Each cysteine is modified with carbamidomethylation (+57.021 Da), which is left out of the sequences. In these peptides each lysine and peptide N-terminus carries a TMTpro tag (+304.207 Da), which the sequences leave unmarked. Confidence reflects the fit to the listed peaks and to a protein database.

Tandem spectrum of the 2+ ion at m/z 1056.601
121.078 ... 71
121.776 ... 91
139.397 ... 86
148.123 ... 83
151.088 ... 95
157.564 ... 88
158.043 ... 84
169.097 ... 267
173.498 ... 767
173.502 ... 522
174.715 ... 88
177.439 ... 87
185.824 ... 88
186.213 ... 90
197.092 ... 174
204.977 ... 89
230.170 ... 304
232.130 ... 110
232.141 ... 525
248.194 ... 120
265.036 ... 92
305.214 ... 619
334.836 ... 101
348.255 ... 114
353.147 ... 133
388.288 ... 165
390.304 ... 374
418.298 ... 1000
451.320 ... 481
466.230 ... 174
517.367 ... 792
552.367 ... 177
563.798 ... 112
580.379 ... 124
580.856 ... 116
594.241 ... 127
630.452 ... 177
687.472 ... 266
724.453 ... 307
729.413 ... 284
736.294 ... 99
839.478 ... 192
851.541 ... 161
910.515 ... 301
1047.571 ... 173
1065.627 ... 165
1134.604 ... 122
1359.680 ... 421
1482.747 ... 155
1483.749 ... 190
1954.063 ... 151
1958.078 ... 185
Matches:
1) IVIGYQSHADTATK | 99%
Modifications: only the fixed ones
Formula: C82[13C]14H156N20[15N]4O28
Share of listed intensity explained: 46%
Bonds covered: 11 of 13
From protein: Eukaryotic translation initiation factor 4E (Eif4e, P63074)
Species: Rattus norvegicus
Precursor neutral mass: 2111.187 Da
Order not fixed by the main ion series: Y5-Q6, T11-A12
Assigned peaks: cleaved tag 305.214, a1 390.304, b1 418.298, y1 451.320, b2 517.367, y2 552.367, b3 630.452, b4 687.472, y4 724.453, y5 839.478, y6 910.515, y7 1047.571, b7 1065.627, y8 1134.604, y11 1482.747, y11 isotope 1483.749

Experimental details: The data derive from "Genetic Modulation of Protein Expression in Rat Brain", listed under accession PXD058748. Sample origin: Rattus norvegicus. The sample: material: whole brain. Proteins were proteolysed with trypsin. Precursors were fragmented using HCD; instrument: Orbitrap Fusion.